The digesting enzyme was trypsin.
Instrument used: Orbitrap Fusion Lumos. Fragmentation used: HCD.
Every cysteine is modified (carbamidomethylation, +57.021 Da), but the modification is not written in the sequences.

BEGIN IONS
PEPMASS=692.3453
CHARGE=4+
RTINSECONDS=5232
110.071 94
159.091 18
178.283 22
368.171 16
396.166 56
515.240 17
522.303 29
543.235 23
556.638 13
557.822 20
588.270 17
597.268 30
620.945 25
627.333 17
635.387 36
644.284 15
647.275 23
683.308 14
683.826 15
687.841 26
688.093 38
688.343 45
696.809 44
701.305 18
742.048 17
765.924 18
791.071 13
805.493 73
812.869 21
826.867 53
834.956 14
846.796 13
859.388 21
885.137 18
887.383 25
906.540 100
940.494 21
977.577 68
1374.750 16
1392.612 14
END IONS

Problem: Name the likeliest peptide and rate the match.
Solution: (-17.03)-QFHFTGWPDHGVPYHATGLLSFIR
Match probability: 0.99

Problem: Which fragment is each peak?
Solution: [(522.30, "y4"), (635.39, "y5"), (805.49, "y7"), (906.54, "y8"), (977.58, "y9"), (557.82, "y10++"), (1374.75, "y12"), (765.92, "y14++"), (556.64, "y15+++"), (940.49, "y17++"), (627.33, "y17+++"), (742.05, "y20+++"), (791.07, "y21+++"), (396.17, "b3"), (543.24, "b4"), (644.28, "b5"), (701.31, "b6"), (887.38, "b7"), (647.28, "b11++"), (1392.61, "b12"), (696.81, "b12++"), (826.87, "b14++"), (597.27, "b15+++"), (620.95, "b16+++"), (368.17, "a3"), (515.24, "a4"), (859.39, "a7"), (687.84, "prec-H2O++++"), (688.09, "prec-NH3++++"), (110.07, "imm. H"), (159.09, "imm. W"), (688.34, "prec-NH3++++ iso1")]

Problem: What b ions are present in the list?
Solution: b3, b4, b5, b6, b7, b11, b12, b14, b15 and b16.

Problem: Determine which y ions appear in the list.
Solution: y4, y5, y7, y8, y9, y10, y12, y14, y15, y17, y20 and y21.